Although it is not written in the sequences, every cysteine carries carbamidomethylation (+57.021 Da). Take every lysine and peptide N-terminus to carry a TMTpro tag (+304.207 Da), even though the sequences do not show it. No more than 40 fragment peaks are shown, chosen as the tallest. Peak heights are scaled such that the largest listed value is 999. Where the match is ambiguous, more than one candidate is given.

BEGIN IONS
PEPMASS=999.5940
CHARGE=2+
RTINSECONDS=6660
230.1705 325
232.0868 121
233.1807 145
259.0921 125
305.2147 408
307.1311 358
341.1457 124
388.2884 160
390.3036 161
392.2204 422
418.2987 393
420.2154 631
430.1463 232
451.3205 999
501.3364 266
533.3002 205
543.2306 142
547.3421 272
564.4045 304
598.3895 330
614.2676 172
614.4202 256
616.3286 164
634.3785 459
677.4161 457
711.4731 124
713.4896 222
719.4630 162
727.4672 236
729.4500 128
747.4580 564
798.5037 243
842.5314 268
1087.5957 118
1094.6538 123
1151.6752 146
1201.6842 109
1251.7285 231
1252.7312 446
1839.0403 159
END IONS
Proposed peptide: LESLPNEIAYLK
Assignment confidence: 0.99
Modified residues: only the fixed ones
Calculated monoisotopic mass: 1997.1694 Da
Intensity explained: 44%
Bond coverage: 9 of 11
Taxon: Homo sapiens
Residues the ladder does not order: P5-E7
Matched peaks: y1+ 451.3205 | y2+ 564.4045 | y3+ 727.4672 | y4+ 798.5037 | y8+ 1251.7285 | b1+ 418.2987 | b2+ 547.3421 | b3+ 634.3785 | b4+ 747.4580 | b7+ 1087.5957 | b4-H2O+ 729.4500 | a1+ 390.3036 | a4+ 719.4630 | int PNE 341.1457 | cleaved tag 305.2147

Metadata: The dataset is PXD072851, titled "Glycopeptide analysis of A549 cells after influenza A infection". Digest: trypsin. Precursor fragmentation: HCD.